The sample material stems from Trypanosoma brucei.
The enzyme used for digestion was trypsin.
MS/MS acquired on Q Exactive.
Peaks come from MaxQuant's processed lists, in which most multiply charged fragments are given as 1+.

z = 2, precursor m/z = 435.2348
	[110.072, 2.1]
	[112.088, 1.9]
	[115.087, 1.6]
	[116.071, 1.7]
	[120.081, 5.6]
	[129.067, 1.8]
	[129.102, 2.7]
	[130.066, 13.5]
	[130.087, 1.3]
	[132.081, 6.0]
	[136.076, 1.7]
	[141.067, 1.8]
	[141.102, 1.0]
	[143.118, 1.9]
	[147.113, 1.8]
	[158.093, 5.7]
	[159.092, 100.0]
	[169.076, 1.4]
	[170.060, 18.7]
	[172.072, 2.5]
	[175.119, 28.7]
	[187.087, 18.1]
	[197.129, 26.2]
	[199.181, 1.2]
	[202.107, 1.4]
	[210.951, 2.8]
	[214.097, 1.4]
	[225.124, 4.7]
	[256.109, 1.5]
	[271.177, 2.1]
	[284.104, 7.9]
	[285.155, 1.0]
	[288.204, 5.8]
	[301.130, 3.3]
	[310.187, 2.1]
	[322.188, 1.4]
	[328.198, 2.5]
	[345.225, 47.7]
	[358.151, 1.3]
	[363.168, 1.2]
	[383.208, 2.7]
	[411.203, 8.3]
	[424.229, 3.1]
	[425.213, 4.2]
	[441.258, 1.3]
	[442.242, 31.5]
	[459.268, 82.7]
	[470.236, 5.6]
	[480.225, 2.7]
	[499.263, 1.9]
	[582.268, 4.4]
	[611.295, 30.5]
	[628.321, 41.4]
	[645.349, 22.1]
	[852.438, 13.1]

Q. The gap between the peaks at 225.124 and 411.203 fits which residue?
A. It works out to 186.079, which fits tryptophan (W) (residue mass 186.079).

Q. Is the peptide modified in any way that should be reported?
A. Yes. Present: cyclisation to pyroglutamate on the N-terminus.

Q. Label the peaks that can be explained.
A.
y1 +R: 175.119
y2 +L: 288.204
y3 +G: 345.225
y4 +N: 459.268
y5 +W: 645.349
b2 +(-17.03)-QL: 225.124
b3 +W: 411.203
b5 +NG: 582.268
y1-NH3: 158.093
y2-NH3: 271.177
y3-NH3: 328.198
y4-H2O: 441.258
y4-NH3: 442.242
y5-NH3: 628.321
a2: 197.129
a3: 383.208
internal-NG: 172.072
internal-NGL: 285.155
internal-WN: 301.130
internal-WNG: 358.151
immonium R-NH3: 112.088
immonium W: 159.092

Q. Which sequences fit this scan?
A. (-17.03)-QLWNGLR, probability 0.99

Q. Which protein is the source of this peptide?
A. Receptor-type adenylate cyclase GRESAG 4.2 (GRESAG 4.2, Q99396), residues 383 to 389.

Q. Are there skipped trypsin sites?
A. It has none.

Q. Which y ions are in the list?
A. y1, y2, y3, y4 and y5.